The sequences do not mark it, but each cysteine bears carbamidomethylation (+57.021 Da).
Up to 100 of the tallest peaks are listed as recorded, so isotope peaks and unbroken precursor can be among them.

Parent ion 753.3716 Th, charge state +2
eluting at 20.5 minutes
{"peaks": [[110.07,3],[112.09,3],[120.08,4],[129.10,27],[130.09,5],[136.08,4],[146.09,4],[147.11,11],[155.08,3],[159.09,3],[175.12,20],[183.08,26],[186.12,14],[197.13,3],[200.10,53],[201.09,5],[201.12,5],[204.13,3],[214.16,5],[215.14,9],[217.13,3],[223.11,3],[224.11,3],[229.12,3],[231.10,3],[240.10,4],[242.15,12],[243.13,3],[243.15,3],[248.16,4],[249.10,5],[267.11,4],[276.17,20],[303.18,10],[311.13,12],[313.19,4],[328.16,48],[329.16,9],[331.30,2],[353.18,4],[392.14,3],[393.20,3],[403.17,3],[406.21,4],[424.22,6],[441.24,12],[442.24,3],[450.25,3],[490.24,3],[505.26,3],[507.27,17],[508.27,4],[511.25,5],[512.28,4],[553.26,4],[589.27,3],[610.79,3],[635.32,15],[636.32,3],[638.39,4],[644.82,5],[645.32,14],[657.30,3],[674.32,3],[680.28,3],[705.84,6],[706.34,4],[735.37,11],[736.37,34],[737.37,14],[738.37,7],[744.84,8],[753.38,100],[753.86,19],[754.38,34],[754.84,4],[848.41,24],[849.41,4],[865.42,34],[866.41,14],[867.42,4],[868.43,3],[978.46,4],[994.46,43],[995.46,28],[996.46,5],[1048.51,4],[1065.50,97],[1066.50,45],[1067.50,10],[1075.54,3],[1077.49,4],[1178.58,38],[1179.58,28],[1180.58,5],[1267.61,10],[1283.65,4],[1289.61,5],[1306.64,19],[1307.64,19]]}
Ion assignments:
1065.50 → y9
200.10 → b2
328.16 → b3
1066.50 → y9 13C
994.46 → y8
1178.58 → y10
865.42 → y7
736.37 → y6
1179.58 → y10 13C
995.46 → y8 13C
183.08 → b2-17
175.12 → y1
1306.64 → y11
1307.64 → y11 13C
507.27 → y4
635.32 → y5
737.37 → y6 13C
645.32 → y11-17^2
866.41 → y7 13C
311.13 → b3-17
242.15 → QL internal
441.24 → b4
1067.50 → y9 13C2
303.18 → y2
329.16 → b3 13C
424.22 → b4-17
644.82 → y11-18^2
214.16 → QL-28 internal
996.46 → y8 13C2
1180.58 → y10 13C2
1289.61 → y11-17
201.09 → AE internal
508.27 → y4 13C
867.42 → y7 13C2
120.08 → Imm-F
512.28 → b5
313.19 → QLA internal
868.43 → y7 13C3
490.24 → y4-17
450.25 → y3
243.15 → QL internal 13C
231.10 → ET internal
112.09 → Imm-R-17
442.24 → b4 13C
Likeliest peptide: AQQLAEETQGFQR (prob. 99%)
Elemental formula: C63H100N20O23
Monoisotopic mass: 1504.7270 Da
Precursor mass error: +1.1 ppm
Backbone bonds with an ion: 11 of 12
From protein: Plectin (PLEC, Q15149)
Location: 2491-2503
Order not fixed by the main ion series: A1-Q2

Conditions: This sample is of Homo sapiens origin. The sample: run type: fraction series; strain: MHCC97H; material: cells; health: hepatocellular carcinoma; method: Q Exactive, data-dependent LC-MS/MS; fraction: fraction 20. Acquired with HCD fragmentation.